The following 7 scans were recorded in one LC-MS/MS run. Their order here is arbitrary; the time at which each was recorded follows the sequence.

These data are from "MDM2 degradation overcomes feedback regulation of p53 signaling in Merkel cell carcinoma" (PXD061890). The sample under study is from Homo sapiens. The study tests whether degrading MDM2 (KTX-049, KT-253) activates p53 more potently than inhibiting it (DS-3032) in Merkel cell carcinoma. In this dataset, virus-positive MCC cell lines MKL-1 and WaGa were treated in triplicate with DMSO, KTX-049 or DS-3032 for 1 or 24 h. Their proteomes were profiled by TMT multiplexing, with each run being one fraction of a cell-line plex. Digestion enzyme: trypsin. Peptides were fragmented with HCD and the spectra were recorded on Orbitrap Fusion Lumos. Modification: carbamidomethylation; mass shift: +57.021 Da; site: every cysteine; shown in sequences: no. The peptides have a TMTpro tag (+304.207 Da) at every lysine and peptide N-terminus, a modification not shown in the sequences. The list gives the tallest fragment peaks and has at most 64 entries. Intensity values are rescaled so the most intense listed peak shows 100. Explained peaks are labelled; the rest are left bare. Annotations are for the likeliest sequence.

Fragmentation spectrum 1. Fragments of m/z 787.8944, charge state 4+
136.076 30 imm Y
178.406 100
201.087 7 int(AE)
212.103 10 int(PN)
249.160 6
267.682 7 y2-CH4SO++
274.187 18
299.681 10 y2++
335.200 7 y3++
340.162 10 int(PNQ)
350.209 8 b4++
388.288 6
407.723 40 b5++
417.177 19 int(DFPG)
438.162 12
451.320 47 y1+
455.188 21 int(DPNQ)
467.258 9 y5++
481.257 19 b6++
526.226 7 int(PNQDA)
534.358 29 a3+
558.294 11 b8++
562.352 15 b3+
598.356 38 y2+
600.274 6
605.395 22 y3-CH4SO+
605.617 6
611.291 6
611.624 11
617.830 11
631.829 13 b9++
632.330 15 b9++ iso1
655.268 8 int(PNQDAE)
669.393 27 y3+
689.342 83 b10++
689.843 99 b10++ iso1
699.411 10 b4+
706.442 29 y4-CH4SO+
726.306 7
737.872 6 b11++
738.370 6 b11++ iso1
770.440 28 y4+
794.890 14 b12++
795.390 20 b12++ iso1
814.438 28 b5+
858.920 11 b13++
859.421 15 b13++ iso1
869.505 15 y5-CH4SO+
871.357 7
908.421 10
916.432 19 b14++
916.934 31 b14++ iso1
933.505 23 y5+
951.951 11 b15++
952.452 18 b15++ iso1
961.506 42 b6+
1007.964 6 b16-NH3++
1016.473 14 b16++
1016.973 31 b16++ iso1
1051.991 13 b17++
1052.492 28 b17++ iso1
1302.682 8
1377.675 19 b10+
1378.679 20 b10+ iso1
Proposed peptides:
- GSIHDFPGFDPNQDAEALYTAM(+15.99)K (secure, 99%)
RT (min): 58.0

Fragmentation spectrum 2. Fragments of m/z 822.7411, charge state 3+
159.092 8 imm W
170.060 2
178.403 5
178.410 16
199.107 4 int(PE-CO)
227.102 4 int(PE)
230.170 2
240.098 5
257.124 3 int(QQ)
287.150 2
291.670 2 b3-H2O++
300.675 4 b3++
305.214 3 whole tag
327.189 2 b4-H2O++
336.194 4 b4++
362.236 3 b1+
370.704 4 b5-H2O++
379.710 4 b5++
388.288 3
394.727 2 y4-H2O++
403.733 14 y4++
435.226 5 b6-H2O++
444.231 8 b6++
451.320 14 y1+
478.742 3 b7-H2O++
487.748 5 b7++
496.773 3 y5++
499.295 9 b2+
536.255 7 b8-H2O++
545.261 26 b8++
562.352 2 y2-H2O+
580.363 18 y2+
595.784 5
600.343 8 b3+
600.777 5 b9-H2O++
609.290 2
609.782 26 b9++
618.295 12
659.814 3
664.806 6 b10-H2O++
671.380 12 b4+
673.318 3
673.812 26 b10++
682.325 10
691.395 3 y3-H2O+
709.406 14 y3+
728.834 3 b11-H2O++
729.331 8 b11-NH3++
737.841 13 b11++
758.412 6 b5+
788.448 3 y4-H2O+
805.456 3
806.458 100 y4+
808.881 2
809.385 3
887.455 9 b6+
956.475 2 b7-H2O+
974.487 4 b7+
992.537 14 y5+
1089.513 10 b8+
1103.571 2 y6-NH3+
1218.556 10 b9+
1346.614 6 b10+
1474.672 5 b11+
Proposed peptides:
- GHTASESDEQQWPEEK (secure, 99%)
RT (min): 10.4

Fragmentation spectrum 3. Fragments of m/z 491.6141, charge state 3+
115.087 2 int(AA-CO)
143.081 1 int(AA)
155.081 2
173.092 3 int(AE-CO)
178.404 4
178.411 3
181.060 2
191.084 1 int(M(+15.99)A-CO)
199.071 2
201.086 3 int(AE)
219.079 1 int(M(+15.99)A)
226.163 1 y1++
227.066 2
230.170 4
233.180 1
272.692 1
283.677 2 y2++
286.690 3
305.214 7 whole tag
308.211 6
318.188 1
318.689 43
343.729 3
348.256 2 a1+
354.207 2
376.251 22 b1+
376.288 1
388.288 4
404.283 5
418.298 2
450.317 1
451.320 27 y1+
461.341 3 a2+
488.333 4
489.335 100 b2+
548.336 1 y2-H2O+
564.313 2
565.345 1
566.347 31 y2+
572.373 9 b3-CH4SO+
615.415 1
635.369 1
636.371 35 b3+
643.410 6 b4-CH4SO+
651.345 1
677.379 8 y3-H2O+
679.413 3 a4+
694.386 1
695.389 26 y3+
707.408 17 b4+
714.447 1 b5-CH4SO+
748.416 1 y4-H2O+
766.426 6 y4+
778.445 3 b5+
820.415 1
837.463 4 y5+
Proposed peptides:
- ALM(+15.99)AAEDK (secure, 99%)
RT (min): 13.8

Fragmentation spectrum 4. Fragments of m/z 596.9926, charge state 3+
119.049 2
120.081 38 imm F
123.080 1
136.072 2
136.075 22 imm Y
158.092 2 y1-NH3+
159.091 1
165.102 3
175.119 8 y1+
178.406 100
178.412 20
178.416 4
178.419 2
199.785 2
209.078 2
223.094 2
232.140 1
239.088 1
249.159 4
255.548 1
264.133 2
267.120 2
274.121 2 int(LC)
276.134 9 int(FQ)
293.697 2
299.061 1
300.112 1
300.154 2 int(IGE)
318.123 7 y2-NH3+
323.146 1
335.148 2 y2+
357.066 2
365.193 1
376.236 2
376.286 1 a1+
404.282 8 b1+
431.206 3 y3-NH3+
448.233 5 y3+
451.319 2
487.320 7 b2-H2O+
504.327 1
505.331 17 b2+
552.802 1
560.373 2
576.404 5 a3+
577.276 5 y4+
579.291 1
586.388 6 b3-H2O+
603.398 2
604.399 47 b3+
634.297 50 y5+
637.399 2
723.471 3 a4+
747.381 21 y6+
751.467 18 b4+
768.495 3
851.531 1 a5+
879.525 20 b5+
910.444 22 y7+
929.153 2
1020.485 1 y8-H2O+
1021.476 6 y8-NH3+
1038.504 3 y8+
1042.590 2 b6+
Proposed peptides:
- VTVFQYIGELCR (secure, 99%)
RT (min): 80.3

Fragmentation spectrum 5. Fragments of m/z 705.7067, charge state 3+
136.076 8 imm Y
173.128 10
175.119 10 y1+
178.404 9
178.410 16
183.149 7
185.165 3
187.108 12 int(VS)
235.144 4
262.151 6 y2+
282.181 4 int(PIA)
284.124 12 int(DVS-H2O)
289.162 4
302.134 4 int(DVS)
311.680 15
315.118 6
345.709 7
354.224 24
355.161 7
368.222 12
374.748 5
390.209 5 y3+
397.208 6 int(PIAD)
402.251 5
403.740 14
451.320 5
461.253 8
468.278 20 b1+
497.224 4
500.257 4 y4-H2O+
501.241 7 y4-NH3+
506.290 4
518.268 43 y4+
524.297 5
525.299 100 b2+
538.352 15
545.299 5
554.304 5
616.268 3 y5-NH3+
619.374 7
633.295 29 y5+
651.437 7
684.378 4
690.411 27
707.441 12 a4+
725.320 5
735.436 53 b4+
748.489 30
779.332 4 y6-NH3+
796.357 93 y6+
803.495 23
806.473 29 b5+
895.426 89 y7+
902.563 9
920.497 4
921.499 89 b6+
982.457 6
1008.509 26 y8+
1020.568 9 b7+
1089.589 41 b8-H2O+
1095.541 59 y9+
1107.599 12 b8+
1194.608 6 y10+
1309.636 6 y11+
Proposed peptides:
- YGPIADVSIVYDQQSR (secure, 99%)
Probable second peptide in the scan: NSIALVSTNYPLSK [z=3] - y1+ 451.320; b2+ 506.290; y2+ 538.352; b3+ 619.374; y3+ 651.437; b4+ 690.411; y4+ 748.489; b5+ 803.495; b6+ 902.563
RT (min): 52.6

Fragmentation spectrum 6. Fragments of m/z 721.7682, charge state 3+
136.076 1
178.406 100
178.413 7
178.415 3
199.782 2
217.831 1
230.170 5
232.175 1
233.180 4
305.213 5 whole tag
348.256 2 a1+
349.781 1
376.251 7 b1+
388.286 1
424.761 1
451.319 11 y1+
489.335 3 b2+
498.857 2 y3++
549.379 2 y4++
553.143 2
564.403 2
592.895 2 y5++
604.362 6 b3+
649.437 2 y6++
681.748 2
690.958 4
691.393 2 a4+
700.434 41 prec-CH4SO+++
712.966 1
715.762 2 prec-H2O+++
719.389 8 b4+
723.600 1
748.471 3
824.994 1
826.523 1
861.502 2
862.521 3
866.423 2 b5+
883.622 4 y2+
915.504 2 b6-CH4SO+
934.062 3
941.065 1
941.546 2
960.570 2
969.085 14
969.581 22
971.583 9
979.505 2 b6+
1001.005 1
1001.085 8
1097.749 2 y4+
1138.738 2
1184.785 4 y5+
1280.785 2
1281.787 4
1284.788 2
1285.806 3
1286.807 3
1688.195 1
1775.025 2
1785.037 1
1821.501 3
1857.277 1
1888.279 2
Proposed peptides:
- ALDDM(+15.99)ISTLKK (secure, 99%)
RT (min): 37.4

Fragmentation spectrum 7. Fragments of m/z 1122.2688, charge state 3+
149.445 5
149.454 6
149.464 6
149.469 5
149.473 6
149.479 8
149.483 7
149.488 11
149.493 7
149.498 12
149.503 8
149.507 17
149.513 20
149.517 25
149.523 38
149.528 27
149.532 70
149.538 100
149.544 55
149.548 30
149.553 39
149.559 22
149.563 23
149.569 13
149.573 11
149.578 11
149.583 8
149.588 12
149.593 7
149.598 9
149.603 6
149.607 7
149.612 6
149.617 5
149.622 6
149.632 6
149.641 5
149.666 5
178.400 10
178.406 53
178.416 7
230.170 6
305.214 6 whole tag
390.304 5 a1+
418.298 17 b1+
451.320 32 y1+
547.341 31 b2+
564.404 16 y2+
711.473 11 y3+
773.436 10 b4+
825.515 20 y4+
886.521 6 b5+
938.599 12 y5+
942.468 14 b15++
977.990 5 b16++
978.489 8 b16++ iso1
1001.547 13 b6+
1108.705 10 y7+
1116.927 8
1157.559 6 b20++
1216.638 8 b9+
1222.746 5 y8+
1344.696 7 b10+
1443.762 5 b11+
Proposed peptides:
- IEPELDGSAQVTSHDASTNGLINFIK (secure, 99%)
RT (min): 73.6